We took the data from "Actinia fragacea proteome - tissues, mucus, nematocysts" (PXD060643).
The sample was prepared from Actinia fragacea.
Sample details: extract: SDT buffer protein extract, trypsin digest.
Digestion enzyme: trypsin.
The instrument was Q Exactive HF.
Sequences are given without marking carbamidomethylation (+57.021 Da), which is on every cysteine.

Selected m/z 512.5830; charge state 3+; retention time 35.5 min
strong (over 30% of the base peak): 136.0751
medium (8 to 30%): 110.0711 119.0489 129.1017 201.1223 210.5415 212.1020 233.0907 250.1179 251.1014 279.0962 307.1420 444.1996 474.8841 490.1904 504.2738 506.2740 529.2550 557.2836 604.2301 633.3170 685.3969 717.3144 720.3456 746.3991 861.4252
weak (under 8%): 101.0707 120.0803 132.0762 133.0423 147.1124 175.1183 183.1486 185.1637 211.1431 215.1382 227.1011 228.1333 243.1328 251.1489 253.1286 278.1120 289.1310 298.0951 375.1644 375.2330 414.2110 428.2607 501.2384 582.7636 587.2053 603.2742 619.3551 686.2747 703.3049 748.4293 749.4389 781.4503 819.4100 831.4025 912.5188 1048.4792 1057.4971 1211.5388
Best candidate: LPNYDNVYLHCK [almost certain, 99%]
Modifications: only the fixed ones
Precursor error: +2.2 ppm
Share of listed intensity explained: 48%
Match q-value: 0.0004
Source protein: ZP domain-containing protein-like (LOC116301744, A0A6P8IIX3)
Location: 260-271
Peptide ends: one end was not made by the enzyme
Fragment matches: 147.1124 y1 | 307.1420 y2 | 444.1996 y3 | 557.2836 y4 | 720.3456 y5 | 819.4100 y6 | 1048.4792 y8 | 1211.5388 y9 | 474.8841 y11+++ | 211.1431 b2 | 603.2742 b5 | 717.3144 b6 | 129.1017 y1-H2O | 289.1310 y2-H2O | 703.3049 y11-NH3++ | 183.1486 a2 | 375.1644 PNY internal | 414.2110 YLH internal | 490.1904 PNYD internal | 604.2301 PNYDN internal | 110.0711 immonium H | 133.0423 immonium C(cam) | 136.0751 immonium Y